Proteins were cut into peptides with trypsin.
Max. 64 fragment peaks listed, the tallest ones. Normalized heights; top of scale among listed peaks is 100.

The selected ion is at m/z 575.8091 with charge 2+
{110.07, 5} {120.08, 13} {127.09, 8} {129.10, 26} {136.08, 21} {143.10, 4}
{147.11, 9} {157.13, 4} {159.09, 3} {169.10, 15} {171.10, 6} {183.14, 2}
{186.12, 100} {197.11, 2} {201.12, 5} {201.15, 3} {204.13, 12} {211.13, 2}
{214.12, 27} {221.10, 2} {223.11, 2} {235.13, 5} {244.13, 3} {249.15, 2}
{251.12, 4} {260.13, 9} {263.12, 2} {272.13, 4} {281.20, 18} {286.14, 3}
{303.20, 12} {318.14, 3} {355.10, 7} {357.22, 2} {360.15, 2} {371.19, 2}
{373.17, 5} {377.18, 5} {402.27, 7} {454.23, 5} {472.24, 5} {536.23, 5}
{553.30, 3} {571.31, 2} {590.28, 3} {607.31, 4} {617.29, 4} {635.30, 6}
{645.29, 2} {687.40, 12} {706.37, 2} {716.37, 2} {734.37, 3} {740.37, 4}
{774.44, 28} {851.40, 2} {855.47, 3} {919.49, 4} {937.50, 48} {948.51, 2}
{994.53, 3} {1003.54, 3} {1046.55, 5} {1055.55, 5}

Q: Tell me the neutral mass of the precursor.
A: The value is 1149.604 Da, the product of (m/z − 1.00728) and 2.

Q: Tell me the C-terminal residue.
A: Lysine [K].

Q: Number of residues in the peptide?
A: It contains 11 residues.

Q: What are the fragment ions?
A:
204.13 y2
303.20 y3
687.40 y7
774.44 y8
937.50 y9
214.12 b2
377.18 b3
129.10 y1-H2O
919.49 y9-H2O
360.15 b3-NH3
617.29 b6-NH3
186.12 a2
272.13 GDV internal
286.14 LGD internal
371.19 GDVV internal
373.17 SLGD internal
136.08 imm(Y)

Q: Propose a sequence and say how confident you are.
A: NVYSLGDVVGK - confident

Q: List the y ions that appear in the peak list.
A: y2, y3, y7, y8 and y9.

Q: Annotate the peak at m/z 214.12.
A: That's b2 at m/z 214.12, in other words the first 2 residues (NV), charge 1+.

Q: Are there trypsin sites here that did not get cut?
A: The peptide contains none.